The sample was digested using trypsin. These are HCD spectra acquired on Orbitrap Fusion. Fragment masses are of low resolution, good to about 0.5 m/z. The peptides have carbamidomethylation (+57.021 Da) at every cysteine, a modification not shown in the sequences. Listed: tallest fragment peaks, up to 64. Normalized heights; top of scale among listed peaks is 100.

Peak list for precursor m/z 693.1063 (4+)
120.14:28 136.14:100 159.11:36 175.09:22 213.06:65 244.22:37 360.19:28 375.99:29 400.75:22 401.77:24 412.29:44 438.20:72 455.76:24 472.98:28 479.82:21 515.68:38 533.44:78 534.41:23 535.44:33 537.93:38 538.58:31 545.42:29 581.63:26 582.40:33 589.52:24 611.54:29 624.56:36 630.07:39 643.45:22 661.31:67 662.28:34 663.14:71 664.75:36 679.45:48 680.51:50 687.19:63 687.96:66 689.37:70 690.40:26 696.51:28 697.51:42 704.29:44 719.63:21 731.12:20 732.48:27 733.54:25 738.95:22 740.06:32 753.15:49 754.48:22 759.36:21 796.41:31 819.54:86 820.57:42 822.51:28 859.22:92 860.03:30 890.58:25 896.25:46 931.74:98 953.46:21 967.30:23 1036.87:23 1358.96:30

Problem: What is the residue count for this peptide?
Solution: It contains 24 residues.

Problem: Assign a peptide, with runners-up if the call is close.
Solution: FRDVKDLDIVGVFPDYASAQTAWR, probability 99%

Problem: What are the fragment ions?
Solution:
- 175.09: y1
- 533.44: y4
- 661.31: y5
- 732.48: y6
- 819.54: y7
- 890.58: y8
- 438.20: b7++
- 630.07: b11++
- 679.45: b12++
- 753.15: b13++
- 859.22: b15++
- 643.45: y5-H2O
- 931.74: b16-H2O++
- 967.30: b17-H2O++
- 120.14: imm F
- 136.14: imm Y
- 159.11: imm W
- 534.41: y4 iso1
- 662.28: y5 iso1
- 820.57: y7 iso1

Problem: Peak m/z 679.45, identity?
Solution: It is b12++ at m/z 679.45: the first 12 residues (FRDVKDLDIVGV), charge 2+.

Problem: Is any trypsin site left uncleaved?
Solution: Missed cleavage count: 2; located after R2 and K5.

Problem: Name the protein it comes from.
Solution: DUF4170 domain-containing protein (BK022_12385, A0A1S1P095), residues 27 to 50.

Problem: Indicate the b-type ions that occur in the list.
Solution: b7, b11, b12, b13 and b15.